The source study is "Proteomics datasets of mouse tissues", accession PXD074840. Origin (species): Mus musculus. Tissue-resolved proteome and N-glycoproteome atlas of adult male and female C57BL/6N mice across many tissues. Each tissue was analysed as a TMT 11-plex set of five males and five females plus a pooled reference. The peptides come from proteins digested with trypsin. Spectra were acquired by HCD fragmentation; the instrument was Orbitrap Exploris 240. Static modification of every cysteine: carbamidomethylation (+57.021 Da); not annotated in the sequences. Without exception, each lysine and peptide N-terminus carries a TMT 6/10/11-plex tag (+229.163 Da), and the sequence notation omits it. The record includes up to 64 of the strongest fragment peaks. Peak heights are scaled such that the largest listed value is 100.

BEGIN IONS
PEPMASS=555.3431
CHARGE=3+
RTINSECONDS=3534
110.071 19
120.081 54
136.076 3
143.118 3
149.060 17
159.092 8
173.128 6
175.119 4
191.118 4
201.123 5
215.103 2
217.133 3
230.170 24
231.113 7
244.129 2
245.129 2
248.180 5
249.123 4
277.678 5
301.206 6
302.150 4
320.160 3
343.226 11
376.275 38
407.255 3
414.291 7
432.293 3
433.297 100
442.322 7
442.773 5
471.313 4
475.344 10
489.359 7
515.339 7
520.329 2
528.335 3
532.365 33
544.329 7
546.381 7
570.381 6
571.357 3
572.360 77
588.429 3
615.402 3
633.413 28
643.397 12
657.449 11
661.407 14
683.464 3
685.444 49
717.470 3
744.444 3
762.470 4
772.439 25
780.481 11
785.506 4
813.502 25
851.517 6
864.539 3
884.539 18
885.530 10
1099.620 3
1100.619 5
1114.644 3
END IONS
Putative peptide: AITGIQAFTVGK - 0.99
Mods: only the fixed ones
Elemental formula: C71[13C]8H132N16[15N]2O20
Calculated mass: 1663.0074 Da
Precursor mass error: +0.0 ppm
Source protein: Glutaryl-CoA dehydrogenase, mitochondrial (Gcdh, Q60759)
Species: Mus musculus
Precursor neutral mass: 1663.007 Da
Stretches of unproven order: none
Interpreted peaks:
immonium F: 120.081
internal TV-CO: 173.128
internal TV: 201.123
cleaved tag: 230.170
internal FT-H2O: 231.113
internal FT: 249.123
b1: 301.206
internal AFT-H2O: 302.150
internal AFT: 320.160
y1: 376.275
b2: 414.291
y2: 433.297
b3: 515.339
y3: 532.365
b4: 572.360
y4-H2O: 615.402
y4: 633.413
a5: 657.449
b5: 685.444
y5-H2O: 762.470
y5: 780.481
a6: 785.506
b6: 813.502
y6: 851.517
b7: 884.539
b9-H2O: 1114.644